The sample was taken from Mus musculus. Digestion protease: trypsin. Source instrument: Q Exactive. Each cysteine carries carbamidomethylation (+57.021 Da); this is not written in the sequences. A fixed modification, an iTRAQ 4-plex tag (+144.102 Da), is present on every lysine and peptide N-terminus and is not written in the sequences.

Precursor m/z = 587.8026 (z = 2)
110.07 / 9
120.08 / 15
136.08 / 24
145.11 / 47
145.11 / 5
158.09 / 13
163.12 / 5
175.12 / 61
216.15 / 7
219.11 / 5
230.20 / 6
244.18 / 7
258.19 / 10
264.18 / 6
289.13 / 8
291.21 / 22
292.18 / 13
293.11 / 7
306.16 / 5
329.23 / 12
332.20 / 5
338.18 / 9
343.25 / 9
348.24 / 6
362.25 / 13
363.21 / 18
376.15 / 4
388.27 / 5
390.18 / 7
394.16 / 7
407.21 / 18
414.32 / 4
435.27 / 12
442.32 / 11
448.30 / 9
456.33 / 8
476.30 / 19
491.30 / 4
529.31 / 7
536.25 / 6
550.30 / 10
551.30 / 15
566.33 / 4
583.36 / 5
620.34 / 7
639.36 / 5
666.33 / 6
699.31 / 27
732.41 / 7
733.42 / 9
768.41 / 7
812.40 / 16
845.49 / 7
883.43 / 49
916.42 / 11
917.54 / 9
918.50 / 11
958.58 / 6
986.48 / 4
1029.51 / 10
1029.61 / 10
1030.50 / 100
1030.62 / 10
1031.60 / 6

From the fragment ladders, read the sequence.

The precursor is at m/z 587.8026, its charge is 2+, and its neutral mass is 1173.591 Da.

Take water plus a proton (19.018) as the start and read the y series from the C-terminus:
y1 175.12: +156.10 = R
y2 306.16: +131.04 = M
y3 407.21: +101.05 = T
y4 536.25: +129.04 = E
y5 699.31: +163.06 = Y
y6 812.40: +113.09 = L/I
y7 883.43: +71.03 = A
From the last y ion to the whole peptide (MH+): 291.17 = F with the terminal +144.10

We read the b series from the N-terminus, starting from a proton (1.007):
b1 292.18: +291.17 = F with the terminal +144.10
b2 363.21: +71.03 = A
b3 476.30: +113.09 = L/I
b4 639.36: +163.06 = Y
b5 768.41: +129.05 = E
Mass difference, last b ion to MH+ minus H2O: 388.18 = an open gap

Assigned peptide FAIYETMR, theoretical mass 1173.597 Da. Caveat: nothing in these steps tells L from I.

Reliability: 99%
Labelled peaks:
| m/z | ion |
|---|---|
| 120.08 | immonium F |
| 136.08 | immonium Y |
| 145.11 | cleaved tag |
| 158.09 | y1-NH3 |
| 175.12 | y1 |
| 264.18 | a1 |
| 289.13 | y2-NH3 |
| 292.18 | b1 |
| 306.16 | y2 |
| 363.21 | b2 |
| 376.15 | YET-H2O internal |
| 390.18 | y3-NH3 |
| 394.16 | YET internal |
| 407.21 | y3 |
| 448.30 | a3 |
| 476.30 | b3 |
| 536.25 | y4 |
| 639.36 | b4 |
| 699.31 | y5 |
| 768.41 | b5 |
| 812.40 | y6 |
| 883.43 | y7 |